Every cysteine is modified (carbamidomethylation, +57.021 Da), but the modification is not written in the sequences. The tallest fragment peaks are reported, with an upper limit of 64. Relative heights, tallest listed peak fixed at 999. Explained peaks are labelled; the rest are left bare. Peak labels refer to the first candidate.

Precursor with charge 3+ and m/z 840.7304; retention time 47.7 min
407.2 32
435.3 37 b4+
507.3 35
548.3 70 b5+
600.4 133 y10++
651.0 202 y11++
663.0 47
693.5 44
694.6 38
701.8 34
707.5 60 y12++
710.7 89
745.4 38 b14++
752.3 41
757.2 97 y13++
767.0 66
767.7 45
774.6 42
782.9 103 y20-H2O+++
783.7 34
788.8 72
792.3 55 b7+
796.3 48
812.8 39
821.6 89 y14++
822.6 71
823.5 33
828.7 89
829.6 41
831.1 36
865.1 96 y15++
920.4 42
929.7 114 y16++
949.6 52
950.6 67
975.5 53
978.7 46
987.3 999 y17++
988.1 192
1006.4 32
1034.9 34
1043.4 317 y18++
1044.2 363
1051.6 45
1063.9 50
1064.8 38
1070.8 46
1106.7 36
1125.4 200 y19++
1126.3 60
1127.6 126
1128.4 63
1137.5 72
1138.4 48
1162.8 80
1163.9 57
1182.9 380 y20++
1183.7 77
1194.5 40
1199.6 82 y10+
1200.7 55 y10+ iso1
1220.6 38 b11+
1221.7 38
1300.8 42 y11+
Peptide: GVDYIDESEVLTPADEEFHLNK (confidence 0.99)
Formula: C111H166N26O41; Mass error: -0.4 ppm; Matched intensity: 54%; Source protein: Pyridoxal 5'-phosphate synthase subunit PdxS (pdxS, P37527); Termini: one end was not made by the enzyme; Residues the ladder does not order: G1-V2, P13-A14, D15-K22

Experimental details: Organism: Bacillus subtilis subsp. subtilis str. 168. The sample: strain: 168 trp+; material: cells (intracellular proteins); extract: Arg-C digest; method: LTQ Orbitrap Elite, CID. Precursors were fragmented using CID. Fragments were measured at unit resolution, so match them within 0.5 m/z.